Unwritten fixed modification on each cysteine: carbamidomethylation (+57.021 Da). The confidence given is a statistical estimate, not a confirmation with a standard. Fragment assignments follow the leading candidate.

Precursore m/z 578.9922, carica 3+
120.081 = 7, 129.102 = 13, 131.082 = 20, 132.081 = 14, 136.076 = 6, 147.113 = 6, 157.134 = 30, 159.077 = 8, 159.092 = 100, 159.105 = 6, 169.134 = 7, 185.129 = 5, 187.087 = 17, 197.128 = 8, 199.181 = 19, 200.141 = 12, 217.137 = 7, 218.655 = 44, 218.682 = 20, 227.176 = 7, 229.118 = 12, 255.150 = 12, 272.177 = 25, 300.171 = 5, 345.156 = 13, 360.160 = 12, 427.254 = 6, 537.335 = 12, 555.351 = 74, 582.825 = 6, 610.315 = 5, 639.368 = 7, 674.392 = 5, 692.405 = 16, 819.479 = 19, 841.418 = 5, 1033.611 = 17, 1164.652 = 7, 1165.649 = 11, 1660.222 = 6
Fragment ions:
y1-H2O: 129.102
a2: 131.082
y1: 147.113
b2: 159.077
immonium W: 159.092
int IL-CO: 199.181
int IL: 227.176
int DL: 229.118
int WI-CO: 272.177
int WI: 300.171
b3: 345.156
int LMD: 360.160
y5-H2O: 537.335
y5: 555.351
y10 2+: 582.825
y11 2+: 639.368
y6-H2O: 674.392
y6: 692.405
y9: 1033.611
y10: 1164.652
Peptide call: SAWILMDLIHPPLTK
Estimated confidence: confident
Modifications: none; Calculated mass: 1733.9538 Da; Precursor error: +0.5 ppm; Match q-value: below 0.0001; Observed mass: 1733.955 Da

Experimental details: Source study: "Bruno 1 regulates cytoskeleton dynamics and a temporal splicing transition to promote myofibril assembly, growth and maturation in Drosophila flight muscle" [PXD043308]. The specimen is from Drosophila melanogaster. Conditions of this sample: material: flight muscle. The protein sample was treated with trypsin for digestion. Acquisition details: instrument Q Exactive HF, fragmentation HCD.